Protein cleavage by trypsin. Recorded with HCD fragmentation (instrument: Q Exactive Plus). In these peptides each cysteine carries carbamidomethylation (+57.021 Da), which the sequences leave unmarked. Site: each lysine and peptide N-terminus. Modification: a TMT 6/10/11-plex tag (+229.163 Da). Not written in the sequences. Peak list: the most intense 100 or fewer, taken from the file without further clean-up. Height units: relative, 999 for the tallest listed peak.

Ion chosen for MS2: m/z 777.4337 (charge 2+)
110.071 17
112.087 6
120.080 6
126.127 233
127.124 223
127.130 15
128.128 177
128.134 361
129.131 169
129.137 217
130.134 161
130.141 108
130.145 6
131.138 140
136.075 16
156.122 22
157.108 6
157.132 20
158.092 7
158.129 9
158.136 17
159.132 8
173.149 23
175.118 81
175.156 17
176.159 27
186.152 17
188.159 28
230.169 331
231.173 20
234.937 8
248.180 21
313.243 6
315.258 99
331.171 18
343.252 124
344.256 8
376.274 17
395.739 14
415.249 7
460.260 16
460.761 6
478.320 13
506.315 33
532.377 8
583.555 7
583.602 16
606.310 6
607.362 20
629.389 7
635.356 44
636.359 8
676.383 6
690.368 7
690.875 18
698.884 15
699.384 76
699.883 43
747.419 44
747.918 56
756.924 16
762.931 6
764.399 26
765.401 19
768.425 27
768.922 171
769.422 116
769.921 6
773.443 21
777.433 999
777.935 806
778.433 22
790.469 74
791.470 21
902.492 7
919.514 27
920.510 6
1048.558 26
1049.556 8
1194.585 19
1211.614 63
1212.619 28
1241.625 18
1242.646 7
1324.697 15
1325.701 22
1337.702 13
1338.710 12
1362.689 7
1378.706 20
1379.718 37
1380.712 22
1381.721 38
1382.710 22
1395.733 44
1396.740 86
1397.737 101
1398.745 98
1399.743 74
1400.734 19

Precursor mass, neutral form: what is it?
Result 1552.853 Da; calc: (m/z − 1.00728) × 2.

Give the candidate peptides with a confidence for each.
- LYEEGSNKR (confident, 99%)

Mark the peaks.
777.433 → precursor++
777.935 → precursor++ isotope
128.134 → reporter ion
230.169 → whole tag
126.127 → reporter ion
127.124 → reporter ion
129.137 → reporter ion
128.128 → reporter ion
768.922 → precursor-NH3++
129.131 → reporter ion
130.134 → reporter ion
131.138 → reporter ion
343.252 → b1
769.422 → precursor-NH3++ isotope
130.141 → reporter ion
315.258 → a1
175.118 → y1
790.469 → y5
1211.614 → y8
635.356 → b3
506.315 → b2
1212.619 → y8 isotope
768.425 → precursor-H2O++
919.514 → y6
764.399 → b4
1048.558 → y7
778.433 → precursor++ 2nd isotope
773.443 → y5-NH3
791.470 → y5 isotope
607.362 → a3
231.173 → whole tag isotope
765.401 → b4 isotope
1194.585 → y8-NH3
460.260 → y6++
136.075 → Imm-Y
127.130 → reporter ion
395.739 → y5++
478.320 → a2
636.359 → b3 isotope
344.256 → b1 isotope
1049.556 → y7 isotope
532.377 → y2
902.492 → y6-NH3
629.389 → y3-NH3
158.092 → y1-NH3
769.921 → precursor-NH3++ 2nd isotope
920.510 → y6 isotope
130.145 → reporter ion
112.087 → Imm-R-NH3
157.108 → y1-H2O
606.310 → y8++
460.761 → y6++ isotope